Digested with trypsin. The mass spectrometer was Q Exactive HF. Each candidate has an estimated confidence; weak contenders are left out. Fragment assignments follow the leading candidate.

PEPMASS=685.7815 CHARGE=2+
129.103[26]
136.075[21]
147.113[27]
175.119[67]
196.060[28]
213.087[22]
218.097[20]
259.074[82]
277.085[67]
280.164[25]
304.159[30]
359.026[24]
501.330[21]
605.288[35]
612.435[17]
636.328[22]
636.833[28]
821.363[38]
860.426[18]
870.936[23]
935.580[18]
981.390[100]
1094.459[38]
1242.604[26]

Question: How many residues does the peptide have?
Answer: 11 residues in total.

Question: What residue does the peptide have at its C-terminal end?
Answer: Arginine, symbol R.

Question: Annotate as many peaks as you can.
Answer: 175.119 -> y1 +R, 304.159 -> y2 +E, 605.288 -> y5 +TAE, 821.363 -> y7 +SE, 981.390 -> y8 +C(cam), 277.085 -> b2 +EM(ox), 213.087 -> b2-CH4SO, 259.074 -> b2-H2O

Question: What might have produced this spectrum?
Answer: EM(ox)IC(cam)SETAEER - confident, 99%

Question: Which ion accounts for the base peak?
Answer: That peak, m/z 981.390, is y8: the last 8 residues (CSETAEER), charge 1+.